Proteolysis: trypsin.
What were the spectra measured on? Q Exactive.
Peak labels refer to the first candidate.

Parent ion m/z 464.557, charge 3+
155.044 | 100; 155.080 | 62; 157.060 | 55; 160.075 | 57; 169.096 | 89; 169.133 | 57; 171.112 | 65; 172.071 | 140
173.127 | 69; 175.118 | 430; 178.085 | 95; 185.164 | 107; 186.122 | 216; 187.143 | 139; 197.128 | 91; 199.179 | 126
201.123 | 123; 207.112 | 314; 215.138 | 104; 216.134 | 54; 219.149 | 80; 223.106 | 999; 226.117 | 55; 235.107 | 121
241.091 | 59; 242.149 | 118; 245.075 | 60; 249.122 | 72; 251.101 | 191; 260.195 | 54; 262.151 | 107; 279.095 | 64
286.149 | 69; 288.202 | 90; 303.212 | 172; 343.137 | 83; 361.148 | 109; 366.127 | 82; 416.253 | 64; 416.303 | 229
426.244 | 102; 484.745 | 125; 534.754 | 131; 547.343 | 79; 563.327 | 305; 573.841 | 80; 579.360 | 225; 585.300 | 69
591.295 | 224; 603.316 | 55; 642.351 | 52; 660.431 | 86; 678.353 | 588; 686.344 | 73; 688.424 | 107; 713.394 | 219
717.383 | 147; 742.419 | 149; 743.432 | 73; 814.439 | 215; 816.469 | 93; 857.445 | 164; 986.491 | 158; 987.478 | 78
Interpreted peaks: 175.118 = y(1); 303.212 = y(2); 416.303 = y(3); 579.360 = y(4); 742.419 = y(5); 857.445 = y(6); 986.491 = y(7); 172.071 = b(2); 484.745 = y(7)-H2O^2; 155.044 = b(2)-NH3; 241.091 = b(3)-H2O
Rank 1: GNSFEDYYLKR (prob. 99%)
Monoisotopic mass: 1390.6517 Da | Neutral mass: 1390.649 Da | Residues the ladder does not order: G1-N2, S3-F4